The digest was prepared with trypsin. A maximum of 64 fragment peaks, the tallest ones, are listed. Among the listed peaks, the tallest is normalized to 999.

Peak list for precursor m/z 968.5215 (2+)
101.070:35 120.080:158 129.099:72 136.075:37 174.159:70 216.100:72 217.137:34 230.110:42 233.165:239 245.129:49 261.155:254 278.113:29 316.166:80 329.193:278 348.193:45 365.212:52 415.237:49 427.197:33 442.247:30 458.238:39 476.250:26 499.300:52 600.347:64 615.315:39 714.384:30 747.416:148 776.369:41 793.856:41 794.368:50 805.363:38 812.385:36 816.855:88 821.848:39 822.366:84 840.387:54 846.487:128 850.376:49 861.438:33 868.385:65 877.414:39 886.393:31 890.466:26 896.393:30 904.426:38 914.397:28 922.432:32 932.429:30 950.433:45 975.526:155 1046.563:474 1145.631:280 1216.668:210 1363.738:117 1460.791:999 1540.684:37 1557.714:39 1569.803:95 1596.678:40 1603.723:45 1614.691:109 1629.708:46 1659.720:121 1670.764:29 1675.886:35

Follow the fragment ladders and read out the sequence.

The precursor ion (m/z 968.5215, charge 2+) has a neutral mass of 1935.028 Da.

y series, read from the C-terminus, starting from water plus a proton (19.018):
y ion 329.193: +310.175 = an unassigned stretch
y ion 499.300: +170.107 = a gap that fits A + V, or G + L/I (order open)
y ion 600.347: +101.047 = T
y ion 747.416: +147.069 = F
y ion 846.487: +99.071 = V
y ion 975.526: +129.039 = E
y ion 1046.563: +71.037 = A
y ion 1145.631: +99.068 = V
y ion 1216.668: +71.037 = A
y ion 1363.738: +147.070 = F
y ion 1460.791: +97.053 = P
y ion 1675.886: +215.095 = a gap that fits N + T, or Q + S (order open)
Spacing between the final y ion and MH+: 260.15 = a gap that fits F + L/I (order open)

Series: b; read from: N-terminus; start: a proton (1.007):
b ion 348.193: +347.186 = an unassigned stretch
b ion 476.250: +128.057 = Q

Given the precursor mass, the b ion at 348.193 and the y ion at 1675.886 break bonds that are 87.04 apart: S

That gives <gap 260.15>SQPFAVAEVFT<gap 170.107><gap 310.175>; these steps do not settle the rest.

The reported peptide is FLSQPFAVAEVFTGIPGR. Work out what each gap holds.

The gap of 260.15 is FL, calculated 260.152.
The gap of 170.107 is GI, calculated 170.106.
The gap of 310.175 is PGR, calculated 310.175.
The peptide's calculated mass is 1935.025 Da.

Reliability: very strong, 99%
Peak labels: y14 1460.791, y10 1046.563, y11 1145.631, y3 329.193, a2 233.165, y12 1216.668, immonium F 120.080, y9 975.526, y7 747.416, y8 846.487, y13 1363.738, int(PFA) 316.166, y6 600.347, y5 499.300, int(PF) 245.129, int(PFAV) 415.237, b3 348.193, int(PFAVAE) 615.315, b4-H2O 458.238, immonium Q 101.070, y16 1675.886, b4 476.250